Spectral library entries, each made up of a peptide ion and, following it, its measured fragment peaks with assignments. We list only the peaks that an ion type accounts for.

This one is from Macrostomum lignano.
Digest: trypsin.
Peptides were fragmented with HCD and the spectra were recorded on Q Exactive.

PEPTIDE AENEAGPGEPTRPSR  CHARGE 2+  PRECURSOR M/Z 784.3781
mz = 102.056, intensity = 6, id = immonium E
mz = 112.087, intensity = 14, id = immonium R-NH3
mz = 173.092, intensity = 14, id = a2
mz = 175.119, intensity = 45, id = y1
mz = 201.087, intensity = 24, id = b2
mz = 216.099, intensity = 7, id = internal EN-CO
mz = 226.082, intensity = 9, id = internal EN-H2O
mz = 244.093, intensity = 42, id = internal EN
mz = 297.119, intensity = 8, id = b3-H2O
mz = 315.131, intensity = 37, id = b3
mz = 359.204, intensity = 68, id = y3
mz = 427.145, intensity = 9, id = b4-NH3
mz = 444.174, intensity = 11, id = b4
mz = 498.764, intensity = 24, id = y9++
mz = 515.212, intensity = 8, id = b5
mz = 527.276, intensity = 28, id = y10++
mz = 562.794, intensity = 71, id = y11++
mz = 675.826, intensity = 7, id = y13-NH3++
mz = 684.337, intensity = 100, id = y13++
mz = 696.382, intensity = 42, id = y6-NH3
mz = 713.407, intensity = 49, id = y6
mz = 775.373, intensity = 34, id = parent-H2O++
mz = 855.346, intensity = 12, id = b9
mz = 979.500, intensity = 24, id = y9-NH3
mz = 1036.520, intensity = 35, id = y10-NH3
mz = 1053.550, intensity = 23, id = y10
mz = 1107.555, intensity = 24, id = y11-NH3
mz = 1209.558, intensity = 24, id = b12
mz = 1393.622, intensity = 8, id = b14
Confidence: very strong, 99%

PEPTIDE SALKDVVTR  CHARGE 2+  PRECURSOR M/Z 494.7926
mz = 131.082, intensity = 40, id = a2
mz = 158.092, intensity = 11, id = y1-NH3
mz = 159.076, intensity = 42, id = b2
mz = 175.119, intensity = 52, id = y1
mz = 276.166, intensity = 17, id = y2
mz = 350.703, intensity = 10, id = y6-NH3++
mz = 359.216, intensity = 27, id = y6++
mz = 375.236, intensity = 14, id = y3
mz = 415.758, intensity = 14, id = y7++
mz = 451.277, intensity = 10, id = y8++
mz = 474.303, intensity = 39, id = y4
mz = 589.330, intensity = 100, id = y5
mz = 717.425, intensity = 68, id = y6
mz = 830.508, intensity = 23, id = y7
Confidence: very strong, 99%

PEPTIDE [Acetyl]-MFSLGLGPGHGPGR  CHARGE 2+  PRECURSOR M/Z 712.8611
mz = 104.053, intensity = 5, id = immonium M
mz = 110.072, intensity = 9, id = immonium H
mz = 120.081, intensity = 100, id = immonium F
mz = 146.064, intensity = 6, id = a1
mz = 171.113, intensity = 3, id = internal LG
mz = 173.129, intensity = 6, id = internal SL-CO
mz = 174.059, intensity = 10, id = b1
mz = 175.119, intensity = 8, id = y1
mz = 201.124, intensity = 6, id = internal SL
mz = 207.113, intensity = 7, id = internal FS-CO
mz = 217.098, intensity = 23, id = internal FS-H2O
mz = 235.108, intensity = 9, id = internal FS
mz = 258.145, intensity = 6, id = internal SLG
mz = 284.198, intensity = 4, id = internal LGL
mz = 321.127, intensity = 36, id = b2
mz = 329.194, intensity = 11, id = y3
mz = 339.178, intensity = 5, id = y7++
mz = 367.689, intensity = 12, id = y8++
mz = 380.164, intensity = 7, id = a3
mz = 386.215, intensity = 26, id = y4
mz = 390.149, intensity = 52, id = b3-H2O
mz = 405.214, intensity = 6, id = internal FSLG
mz = 408.159, intensity = 30, id = b3
mz = 424.230, intensity = 4, id = y9++
mz = 452.741, intensity = 11, id = y10++
mz = 503.233, intensity = 21, id = b4-H2O
mz = 509.285, intensity = 4, id = y11++
mz = 521.244, intensity = 8, id = b4
mz = 523.274, intensity = 8, id = y5
mz = 552.799, intensity = 4, id = y12++
mz = 578.265, intensity = 22, id = b5
mz = 580.297, intensity = 4, id = y6
mz = 626.336, intensity = 3, id = y13++
mz = 677.349, intensity = 36, id = y7
mz = 734.371, intensity = 66, id = y8
mz = 847.455, intensity = 18, id = y9
mz = 887.449, intensity = 3, id = y10-NH3
mz = 904.476, intensity = 73, id = y10
mz = 1017.560, intensity = 16, id = y11
mz = 1104.594, intensity = 17, id = y12
mz = 1251.661, intensity = 3, id = y13
Confidence: very strong, 99%